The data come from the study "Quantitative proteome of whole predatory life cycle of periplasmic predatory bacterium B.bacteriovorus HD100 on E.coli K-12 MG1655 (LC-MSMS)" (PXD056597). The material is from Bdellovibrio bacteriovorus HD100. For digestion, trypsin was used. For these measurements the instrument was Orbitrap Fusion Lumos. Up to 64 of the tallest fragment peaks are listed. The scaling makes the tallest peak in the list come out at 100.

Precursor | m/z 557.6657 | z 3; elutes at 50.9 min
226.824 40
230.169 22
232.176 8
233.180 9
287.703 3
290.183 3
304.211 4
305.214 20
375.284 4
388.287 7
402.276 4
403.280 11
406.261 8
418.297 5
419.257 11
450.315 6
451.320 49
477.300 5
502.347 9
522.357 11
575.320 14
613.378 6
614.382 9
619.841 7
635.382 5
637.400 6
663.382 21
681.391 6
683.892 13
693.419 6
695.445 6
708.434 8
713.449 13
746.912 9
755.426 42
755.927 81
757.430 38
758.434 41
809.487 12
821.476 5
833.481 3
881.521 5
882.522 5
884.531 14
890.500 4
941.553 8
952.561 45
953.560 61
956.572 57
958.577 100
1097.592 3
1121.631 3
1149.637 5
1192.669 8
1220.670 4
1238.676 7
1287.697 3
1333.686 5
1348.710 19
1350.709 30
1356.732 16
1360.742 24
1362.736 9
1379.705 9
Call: [+304.2071]-IRFEGAGNAK[+304.2071], probability 0.70 or [+304.2071]-LRFEGAGNAK[+304.2071], probability 0.20
These differ only by I and L, which have the same mass.
Precursor neutral mass: 1669.975 Da
Interpreted peaks (first sequence): y1 (451.32) | cleaved tag (305.21) | b8^2+ (575.32) | y2 (522.36) | a9 (1192.67) | y4 (693.42) | y6 (821.48) | b8 (1149.64) | b1 (418.30) | b5-17 (890.50) | b9 (1220.67) | b4-17 (833.48) | y8 (1097.59) | b2^2+ (287.70) | a8 (1121.63)